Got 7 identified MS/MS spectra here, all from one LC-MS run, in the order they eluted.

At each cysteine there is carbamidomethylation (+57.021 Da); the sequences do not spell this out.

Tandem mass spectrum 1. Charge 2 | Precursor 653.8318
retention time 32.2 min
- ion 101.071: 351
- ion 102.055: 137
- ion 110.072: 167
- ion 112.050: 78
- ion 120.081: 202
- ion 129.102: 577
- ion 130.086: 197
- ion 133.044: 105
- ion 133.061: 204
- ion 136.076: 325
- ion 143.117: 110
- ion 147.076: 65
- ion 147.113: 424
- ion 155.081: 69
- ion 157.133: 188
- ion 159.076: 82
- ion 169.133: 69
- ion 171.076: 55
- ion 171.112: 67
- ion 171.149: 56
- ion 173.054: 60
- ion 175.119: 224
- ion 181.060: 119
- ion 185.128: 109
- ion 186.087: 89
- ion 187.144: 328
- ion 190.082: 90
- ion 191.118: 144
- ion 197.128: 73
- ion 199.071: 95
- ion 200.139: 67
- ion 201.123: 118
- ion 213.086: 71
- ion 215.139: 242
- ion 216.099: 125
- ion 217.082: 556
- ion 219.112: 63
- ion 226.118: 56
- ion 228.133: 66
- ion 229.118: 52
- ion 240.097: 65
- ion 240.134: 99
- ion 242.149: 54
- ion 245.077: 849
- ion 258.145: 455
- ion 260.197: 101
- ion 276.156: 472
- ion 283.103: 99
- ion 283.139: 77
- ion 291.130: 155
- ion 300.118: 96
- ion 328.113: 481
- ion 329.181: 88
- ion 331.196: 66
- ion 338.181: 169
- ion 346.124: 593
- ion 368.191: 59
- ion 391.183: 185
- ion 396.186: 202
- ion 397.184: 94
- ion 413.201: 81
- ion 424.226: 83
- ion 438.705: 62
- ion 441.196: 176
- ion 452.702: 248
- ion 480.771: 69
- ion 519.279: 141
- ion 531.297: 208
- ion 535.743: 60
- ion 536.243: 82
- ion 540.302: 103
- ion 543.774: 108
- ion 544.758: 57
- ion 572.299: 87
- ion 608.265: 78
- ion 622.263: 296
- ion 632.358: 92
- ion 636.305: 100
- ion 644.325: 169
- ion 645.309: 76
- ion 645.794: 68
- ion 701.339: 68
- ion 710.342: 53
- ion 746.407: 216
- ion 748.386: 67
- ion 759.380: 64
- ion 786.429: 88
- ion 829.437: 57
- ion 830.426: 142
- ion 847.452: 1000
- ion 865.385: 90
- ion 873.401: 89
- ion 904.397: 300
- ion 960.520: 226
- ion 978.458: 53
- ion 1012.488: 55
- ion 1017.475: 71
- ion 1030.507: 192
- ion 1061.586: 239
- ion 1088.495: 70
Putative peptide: DETITNLKDEK via the M+1 peak
Conf.: 0.99
Marked peaks:
102.055	Imm-E
129.102	y_1-H2O
130.086	y_1-NH3
147.113	y_1
187.144	int. TI-CO
197.128	int. TI-H2O
200.139	int. NL-CO
215.139	int. TI
216.099	int. TN
217.082	a_2
228.133	int. NL
245.077	b_2
258.145	y_2-H2O
276.156	y_2
328.113	b_3-H2O
329.181	int. ITN
346.124	b_3
391.183	y_3
424.226	y_7++
441.196	b_4-H2O
480.771	y_8++
519.279	y_4
531.297	y_9++
632.358	y_5
644.325	p-H2O++
746.407	y_6
829.437	y_7-H2O
830.426	y_7-NH3
847.452	y_7
1012.488	b_9-H2O
1030.507	b_9
1061.586	y_9

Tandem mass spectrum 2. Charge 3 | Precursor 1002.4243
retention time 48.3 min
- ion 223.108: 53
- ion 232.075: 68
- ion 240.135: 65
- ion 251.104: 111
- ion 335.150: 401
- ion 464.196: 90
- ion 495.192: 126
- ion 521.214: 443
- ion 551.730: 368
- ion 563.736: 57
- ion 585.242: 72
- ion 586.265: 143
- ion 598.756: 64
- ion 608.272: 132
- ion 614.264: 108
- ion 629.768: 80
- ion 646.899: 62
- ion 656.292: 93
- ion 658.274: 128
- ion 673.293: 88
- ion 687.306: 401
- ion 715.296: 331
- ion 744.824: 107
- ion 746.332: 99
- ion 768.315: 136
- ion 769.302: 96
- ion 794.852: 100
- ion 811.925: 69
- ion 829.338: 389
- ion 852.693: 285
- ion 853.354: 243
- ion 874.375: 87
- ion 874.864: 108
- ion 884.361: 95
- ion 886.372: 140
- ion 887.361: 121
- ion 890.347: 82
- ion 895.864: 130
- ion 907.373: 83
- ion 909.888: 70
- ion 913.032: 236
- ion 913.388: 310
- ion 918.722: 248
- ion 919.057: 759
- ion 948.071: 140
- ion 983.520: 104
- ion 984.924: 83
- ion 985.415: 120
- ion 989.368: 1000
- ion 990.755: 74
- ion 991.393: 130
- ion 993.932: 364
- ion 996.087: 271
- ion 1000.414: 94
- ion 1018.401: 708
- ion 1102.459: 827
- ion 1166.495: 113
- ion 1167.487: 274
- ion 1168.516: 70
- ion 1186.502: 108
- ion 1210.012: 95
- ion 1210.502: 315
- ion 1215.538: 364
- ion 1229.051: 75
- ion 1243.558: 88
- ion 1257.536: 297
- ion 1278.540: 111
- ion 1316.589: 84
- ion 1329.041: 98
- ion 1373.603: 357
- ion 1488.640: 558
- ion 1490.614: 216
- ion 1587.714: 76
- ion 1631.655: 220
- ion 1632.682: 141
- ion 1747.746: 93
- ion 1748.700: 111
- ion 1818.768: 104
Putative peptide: YSPTHSGCQPAACVDGTILCNGHGECR via the M+1 peak
Conf.: 0.99
Marked peaks:
223.108	a_2
232.075	int. AC
240.135	int. PAA
251.104	b_2
335.150	y_2
464.196	y_3
495.192	y_8++
521.214	y_4
551.730	y_9++
585.242	b_11-NH3++
586.265	b_5
608.272	y_10++
614.264	int. PAACVD
658.274	y_5
673.293	b_6
687.306	y_12++
715.296	y_6
744.824	y_13++
829.338	y_7
874.375	y_15++
886.372	b_17-H2O++
890.347	b_8
909.888	y_16++
918.722	y_25+++
919.057	y_25+++ M+1
984.924	y_18-H2O++
985.415	y_18-NH3++
989.368	y_8
993.932	y_18++
996.087	p-H2O+++
1000.414	b_9-H2O
1018.401	b_9
1102.459	y_9
1166.495	y_21++
1186.502	b_11
1210.012	y_22++
1215.538	y_10
1257.536	b_12
1278.540	y_23++
1316.589	y_11
1329.041	y_24++
1373.603	y_12
1488.640	y_13
1587.714	y_14
1631.655	b_15
1747.746	y_15
1818.768	y_16

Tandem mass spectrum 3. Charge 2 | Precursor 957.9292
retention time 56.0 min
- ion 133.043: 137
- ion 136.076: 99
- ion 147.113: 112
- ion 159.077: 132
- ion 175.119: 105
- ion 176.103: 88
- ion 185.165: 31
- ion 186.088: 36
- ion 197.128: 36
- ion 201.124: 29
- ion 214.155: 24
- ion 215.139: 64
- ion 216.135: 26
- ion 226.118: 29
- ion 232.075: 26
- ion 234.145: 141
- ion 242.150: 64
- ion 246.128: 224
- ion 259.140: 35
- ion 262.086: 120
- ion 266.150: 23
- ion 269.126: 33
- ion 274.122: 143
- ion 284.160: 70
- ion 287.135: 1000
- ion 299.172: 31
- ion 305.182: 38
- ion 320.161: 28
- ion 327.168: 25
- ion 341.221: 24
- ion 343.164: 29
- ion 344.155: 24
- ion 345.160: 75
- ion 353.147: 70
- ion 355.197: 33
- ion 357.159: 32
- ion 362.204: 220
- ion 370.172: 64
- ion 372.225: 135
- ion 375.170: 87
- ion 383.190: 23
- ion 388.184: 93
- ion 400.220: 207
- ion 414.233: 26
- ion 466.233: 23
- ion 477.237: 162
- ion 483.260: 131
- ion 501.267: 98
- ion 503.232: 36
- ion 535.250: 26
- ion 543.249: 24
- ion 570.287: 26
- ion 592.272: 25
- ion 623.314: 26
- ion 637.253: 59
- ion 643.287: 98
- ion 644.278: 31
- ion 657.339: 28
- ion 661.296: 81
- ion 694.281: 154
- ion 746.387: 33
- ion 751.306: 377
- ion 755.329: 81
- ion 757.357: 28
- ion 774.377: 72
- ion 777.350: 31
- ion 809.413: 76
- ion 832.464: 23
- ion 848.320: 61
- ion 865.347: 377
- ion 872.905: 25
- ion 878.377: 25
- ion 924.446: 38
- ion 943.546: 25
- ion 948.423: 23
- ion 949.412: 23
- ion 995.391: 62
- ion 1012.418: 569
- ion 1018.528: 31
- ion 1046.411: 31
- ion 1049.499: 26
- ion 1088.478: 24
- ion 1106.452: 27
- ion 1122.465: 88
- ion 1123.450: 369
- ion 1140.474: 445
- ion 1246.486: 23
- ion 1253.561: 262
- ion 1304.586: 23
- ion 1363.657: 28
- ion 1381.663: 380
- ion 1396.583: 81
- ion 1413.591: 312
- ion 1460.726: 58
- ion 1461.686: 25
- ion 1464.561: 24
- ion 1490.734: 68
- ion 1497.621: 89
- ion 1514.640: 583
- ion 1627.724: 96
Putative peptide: TGQITCIQFNGGCDGASK via the M+1 peak
Conf.: 0.99
Marked peaks:
133.043	Imm-C(cam)
147.113	y_1
159.077	b_2
186.088	int. GQ
197.128	int. IT-H2O
214.155	int. QI-CO
215.139	int. IT
216.135	y_2-H2O
234.145	y_2
242.150	int. QI
246.128	int. CI-CO
259.140	a_3
262.086	int. TC
269.126	b_3-H2O
274.122	int. CI
287.135	b_3
299.172	int. GQI
305.182	y_3
357.159	int. ITC-H2O
362.204	y_4
372.225	a_4
375.170	int. ITC
383.190	b_4-NH3
400.220	b_4
483.260	b_5-H2O
501.267	b_5
503.232	int. QITC
643.287	b_6-H2O
661.296	b_6
694.281	y_7
746.387	a_7
751.306	y_8
757.357	b_7-NH3
774.377	b_7
848.320	y_9-NH3
865.347	y_9
948.423	p-H2O++
995.391	y_10-NH3
1012.418	y_10
1122.465	y_11-H2O
1123.450	y_11-NH3
1140.474	y_11
1253.561	y_12
1413.591	y_13
1497.621	y_14-NH3
1514.640	y_14
1627.724	y_15

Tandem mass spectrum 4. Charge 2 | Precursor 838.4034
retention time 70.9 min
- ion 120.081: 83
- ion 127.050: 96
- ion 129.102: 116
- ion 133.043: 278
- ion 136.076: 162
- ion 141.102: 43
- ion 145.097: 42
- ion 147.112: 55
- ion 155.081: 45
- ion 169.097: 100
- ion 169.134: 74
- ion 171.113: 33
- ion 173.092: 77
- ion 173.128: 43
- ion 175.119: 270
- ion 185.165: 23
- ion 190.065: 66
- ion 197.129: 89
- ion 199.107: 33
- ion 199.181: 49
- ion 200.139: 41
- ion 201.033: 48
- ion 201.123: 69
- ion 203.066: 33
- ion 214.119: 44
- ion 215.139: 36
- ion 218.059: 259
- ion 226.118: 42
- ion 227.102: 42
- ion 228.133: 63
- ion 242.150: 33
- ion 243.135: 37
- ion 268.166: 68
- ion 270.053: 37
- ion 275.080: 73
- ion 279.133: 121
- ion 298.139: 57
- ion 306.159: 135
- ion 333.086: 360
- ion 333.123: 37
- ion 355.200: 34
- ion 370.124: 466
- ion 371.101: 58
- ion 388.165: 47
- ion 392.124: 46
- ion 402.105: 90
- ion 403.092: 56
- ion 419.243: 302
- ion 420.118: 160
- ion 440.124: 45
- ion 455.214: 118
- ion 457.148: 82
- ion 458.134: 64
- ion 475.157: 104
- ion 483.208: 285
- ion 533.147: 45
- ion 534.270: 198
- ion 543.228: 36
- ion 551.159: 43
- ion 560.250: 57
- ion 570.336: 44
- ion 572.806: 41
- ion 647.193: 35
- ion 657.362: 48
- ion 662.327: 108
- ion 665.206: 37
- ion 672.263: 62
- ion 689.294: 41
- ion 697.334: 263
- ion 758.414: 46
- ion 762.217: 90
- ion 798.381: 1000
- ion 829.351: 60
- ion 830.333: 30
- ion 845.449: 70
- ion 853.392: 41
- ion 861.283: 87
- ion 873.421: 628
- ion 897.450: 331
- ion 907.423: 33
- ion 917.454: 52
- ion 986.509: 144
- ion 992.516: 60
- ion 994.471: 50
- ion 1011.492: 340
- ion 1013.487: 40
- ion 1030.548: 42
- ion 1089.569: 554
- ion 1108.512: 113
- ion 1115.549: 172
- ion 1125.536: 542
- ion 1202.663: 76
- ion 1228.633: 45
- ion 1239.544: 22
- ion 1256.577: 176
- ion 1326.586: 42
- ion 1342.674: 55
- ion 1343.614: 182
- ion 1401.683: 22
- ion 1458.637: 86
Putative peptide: TACNLEIPNPGFGER via the M+1 peak
Conf.: 0.99
Marked peaks:
120.081	Imm-F
133.043	Imm-C(cam)
145.097	a_2
155.081	b_2-H2O
173.092	b_2
175.119	y_1
333.123	b_3
543.228	b_5-NH3
560.250	b_5
662.327	y_6
672.263	b_6-NH3
689.294	b_6
873.421	y_8
986.509	y_9
1115.549	y_10
1228.633	y_11
1342.674	y_12

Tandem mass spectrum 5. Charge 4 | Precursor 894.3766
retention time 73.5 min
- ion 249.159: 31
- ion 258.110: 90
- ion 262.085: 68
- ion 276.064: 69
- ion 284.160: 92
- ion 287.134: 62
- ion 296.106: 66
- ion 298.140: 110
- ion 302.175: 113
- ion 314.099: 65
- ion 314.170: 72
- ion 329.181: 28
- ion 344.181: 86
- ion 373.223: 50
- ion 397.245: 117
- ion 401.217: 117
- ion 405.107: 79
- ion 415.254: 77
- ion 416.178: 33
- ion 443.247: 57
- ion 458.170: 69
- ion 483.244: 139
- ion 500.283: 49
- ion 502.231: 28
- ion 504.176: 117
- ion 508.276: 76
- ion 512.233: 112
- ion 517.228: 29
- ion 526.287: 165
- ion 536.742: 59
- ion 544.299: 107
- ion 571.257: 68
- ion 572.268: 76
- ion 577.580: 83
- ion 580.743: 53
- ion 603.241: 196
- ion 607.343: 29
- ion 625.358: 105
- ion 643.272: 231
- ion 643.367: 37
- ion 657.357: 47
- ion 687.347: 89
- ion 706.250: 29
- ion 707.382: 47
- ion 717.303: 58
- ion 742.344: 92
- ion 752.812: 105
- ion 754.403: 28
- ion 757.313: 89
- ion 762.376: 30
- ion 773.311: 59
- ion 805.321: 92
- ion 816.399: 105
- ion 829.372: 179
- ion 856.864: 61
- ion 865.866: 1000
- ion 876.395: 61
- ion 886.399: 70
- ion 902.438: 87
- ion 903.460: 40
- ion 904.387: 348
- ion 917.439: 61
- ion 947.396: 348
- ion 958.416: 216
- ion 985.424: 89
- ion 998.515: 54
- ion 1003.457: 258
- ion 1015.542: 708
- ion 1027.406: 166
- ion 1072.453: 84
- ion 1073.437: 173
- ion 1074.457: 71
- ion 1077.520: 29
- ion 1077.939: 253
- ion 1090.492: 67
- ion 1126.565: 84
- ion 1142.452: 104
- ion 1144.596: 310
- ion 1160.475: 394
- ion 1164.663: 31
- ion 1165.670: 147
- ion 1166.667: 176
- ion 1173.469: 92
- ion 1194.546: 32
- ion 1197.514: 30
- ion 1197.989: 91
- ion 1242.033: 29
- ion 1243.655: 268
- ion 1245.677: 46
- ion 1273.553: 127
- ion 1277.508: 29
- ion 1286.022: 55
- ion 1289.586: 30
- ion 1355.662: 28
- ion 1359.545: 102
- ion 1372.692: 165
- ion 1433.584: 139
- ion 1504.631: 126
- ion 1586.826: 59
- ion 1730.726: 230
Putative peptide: VVDCEPGFVSAQETCYPEACISDESVCGGHGR via the M+2 peak
Conf.: 0.98
Marked peaks:
258.110	int. QE
262.085	int. TC
276.064	int. DC
287.134	int. SAQ
298.140	int. PEA
314.170	b_3
401.217	int. PGFV
405.107	int. DCE
416.178	int. SAQE
458.170	int. PEAC
483.244	y_5
504.176	int. VDCE
571.257	int. PEACI
577.580	y_16+++
580.743	y_11++
603.241	b_5
643.272	y_6
717.303	y_13++
742.344	y_7
752.812	y_14++
757.313	b_7
829.372	y_8
856.864	y_16-H2O++
865.866	y_16++
876.395	a_8
904.387	b_8
947.396	y_17++
958.416	y_9
1003.457	b_9
1027.406	y_18++
1073.437	y_10
1077.939	y_19++
1090.492	b_10
1142.452	y_20++
1160.475	y_11
1197.989	y_21-NH3++
1273.553	y_12
1289.586	b_12
1433.584	y_13
1504.631	y_14
1730.726	y_16

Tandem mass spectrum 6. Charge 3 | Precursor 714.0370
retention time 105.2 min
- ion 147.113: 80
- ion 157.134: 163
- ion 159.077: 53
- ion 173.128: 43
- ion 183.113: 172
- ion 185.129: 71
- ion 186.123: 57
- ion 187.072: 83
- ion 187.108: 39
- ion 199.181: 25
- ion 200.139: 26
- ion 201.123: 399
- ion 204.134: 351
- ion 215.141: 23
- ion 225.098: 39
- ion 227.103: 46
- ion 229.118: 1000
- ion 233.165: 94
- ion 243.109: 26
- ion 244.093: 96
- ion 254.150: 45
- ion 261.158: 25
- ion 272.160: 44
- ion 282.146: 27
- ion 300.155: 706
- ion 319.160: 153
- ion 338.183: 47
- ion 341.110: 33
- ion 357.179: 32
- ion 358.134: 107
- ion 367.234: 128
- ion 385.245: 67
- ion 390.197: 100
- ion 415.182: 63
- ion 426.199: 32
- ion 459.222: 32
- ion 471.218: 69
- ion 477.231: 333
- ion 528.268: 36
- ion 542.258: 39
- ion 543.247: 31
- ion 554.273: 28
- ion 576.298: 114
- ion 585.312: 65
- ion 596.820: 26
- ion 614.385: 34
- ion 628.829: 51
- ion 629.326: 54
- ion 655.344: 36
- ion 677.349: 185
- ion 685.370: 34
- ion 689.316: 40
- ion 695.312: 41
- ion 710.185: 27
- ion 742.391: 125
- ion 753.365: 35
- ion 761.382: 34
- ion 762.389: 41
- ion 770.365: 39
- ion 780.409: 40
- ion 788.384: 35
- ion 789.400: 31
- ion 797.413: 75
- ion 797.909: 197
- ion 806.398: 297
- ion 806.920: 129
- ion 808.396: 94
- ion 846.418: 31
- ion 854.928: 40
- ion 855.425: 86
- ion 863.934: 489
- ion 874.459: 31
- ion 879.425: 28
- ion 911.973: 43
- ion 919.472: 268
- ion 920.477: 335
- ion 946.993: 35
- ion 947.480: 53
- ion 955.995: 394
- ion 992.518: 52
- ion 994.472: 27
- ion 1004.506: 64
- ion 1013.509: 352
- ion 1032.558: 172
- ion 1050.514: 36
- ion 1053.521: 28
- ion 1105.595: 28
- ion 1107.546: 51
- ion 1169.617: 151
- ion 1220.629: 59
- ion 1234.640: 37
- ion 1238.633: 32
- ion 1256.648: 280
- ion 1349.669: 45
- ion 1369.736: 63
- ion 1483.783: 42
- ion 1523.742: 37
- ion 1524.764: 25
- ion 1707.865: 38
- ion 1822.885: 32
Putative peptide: IDALDQNISHLLETVSADGK via the M+1 peak
Conf.: 0.99
Marked peaks:
147.113	y_1
157.134	int. AL-CO
159.077	int. SA
185.129	int. AL
186.123	y_2-H2O
187.072	int. DA
187.108	y_2-NH3
201.123	a_2
204.134	y_2
225.098	int. SH
229.118	b_2
243.109	int. QN
244.093	int. DQ
272.160	a_3
282.146	b_3-H2O
300.155	b_3
319.160	y_3
338.183	int. ISH
357.179	int. LDQ
358.134	int. DQN
390.197	y_4
415.182	int. DALD
459.222	y_5-H2O
471.218	int. LDQN
477.231	y_5
528.268	b_5
554.273	b_10++
576.298	y_6
585.312	y_11++
628.829	y_12++
629.326	y_12++ M+1
677.349	y_7
685.370	y_13++
742.391	y_14++
770.365	b_7
788.384	y_8-H2O
797.413	y_15-H2O++
797.909	y_15-NH3++
854.928	y_16-H2O++
855.425	y_16-NH3++
863.934	y_16++
919.472	y_9
920.477	y_17++
946.993	y_18-H2O++
947.480	y_18-NH3++
955.995	y_18++
1004.506	y_19-H2O++
1013.509	y_19++
1032.558	y_10
1107.546	b_10
1169.617	y_11
1220.629	b_11
1238.633	y_12-H2O
1256.648	y_12
1369.736	y_13
1483.783	y_14

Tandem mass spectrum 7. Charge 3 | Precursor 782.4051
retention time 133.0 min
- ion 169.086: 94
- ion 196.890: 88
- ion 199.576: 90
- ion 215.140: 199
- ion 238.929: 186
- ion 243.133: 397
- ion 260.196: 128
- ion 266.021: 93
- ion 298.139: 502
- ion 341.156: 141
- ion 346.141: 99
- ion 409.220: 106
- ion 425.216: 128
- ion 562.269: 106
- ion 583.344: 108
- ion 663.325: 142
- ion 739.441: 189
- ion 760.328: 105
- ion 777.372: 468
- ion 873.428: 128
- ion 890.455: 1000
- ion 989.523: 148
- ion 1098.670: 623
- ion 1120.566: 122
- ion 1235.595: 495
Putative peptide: ELVQLGVQEIDMVINCGWLK via the M+1 peak
Conf.: 0.98
Marked peaks:
215.140	a_2
243.133	b_2
260.196	y_2
346.141	int. DMV
583.344	b_5
663.325	y_5
739.441	b_7
777.372	y_6
873.428	y_7-NH3
890.455	y_7
989.523	y_8
1120.566	y_9
1235.595	y_10

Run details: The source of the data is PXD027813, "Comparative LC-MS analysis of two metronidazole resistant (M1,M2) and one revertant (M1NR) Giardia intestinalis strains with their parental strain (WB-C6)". Species sampled: Giardia lamblia ATCC 50803. Sample conditions: material: trophozoite cells; medium: TYI-S-33; strain: WB-C6; genotype: parental, metronidazole sensitive. Protein digestion was performed with trypsin. The fragmentation method was HCD, and the measurements were made on Q Exactive Plus.